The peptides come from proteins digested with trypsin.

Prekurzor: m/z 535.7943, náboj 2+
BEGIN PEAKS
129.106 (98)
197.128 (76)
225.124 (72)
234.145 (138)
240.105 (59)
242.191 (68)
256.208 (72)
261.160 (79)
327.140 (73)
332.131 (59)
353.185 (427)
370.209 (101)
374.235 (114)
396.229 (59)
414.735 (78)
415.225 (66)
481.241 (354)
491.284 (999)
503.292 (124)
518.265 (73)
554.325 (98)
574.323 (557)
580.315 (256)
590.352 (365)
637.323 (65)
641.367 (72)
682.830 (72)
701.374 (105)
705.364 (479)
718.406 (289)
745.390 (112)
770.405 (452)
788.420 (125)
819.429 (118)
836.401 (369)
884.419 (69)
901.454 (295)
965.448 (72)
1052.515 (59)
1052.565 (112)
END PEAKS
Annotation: 234.145 y2 +SK, 491.284 y5 +GTV, 590.352 y6 +V, 718.406 y7 +Q, 225.124 b2 +(pyro)-QL, 353.185 b3 +Q, 481.241 b4 +Q, 580.315 b5 +V, 637.323 b6 +G, 701.374 y7-NH3, 414.735 y8-H2O++, 415.225 y8-NH3++, 819.429 b8-H2O, 197.128 a2, 370.209 int(LQQ)
Possible peptides:
#1 (pyro)-QLQQVGTVSK [confident, 99%]
PTMs: cyclisation to pyroglutamate on the N-terminus
Formula: C46H79N13O16
Precursor error: -2.5 ppm
Share of listed intensity explained: 48%
Backbone bonds with an ion: 6 of 9
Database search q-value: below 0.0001
Neutral mass: 1069.574 Da
Residues whose order the peaks leave open: Q1-L2, T7-V8, S9-K10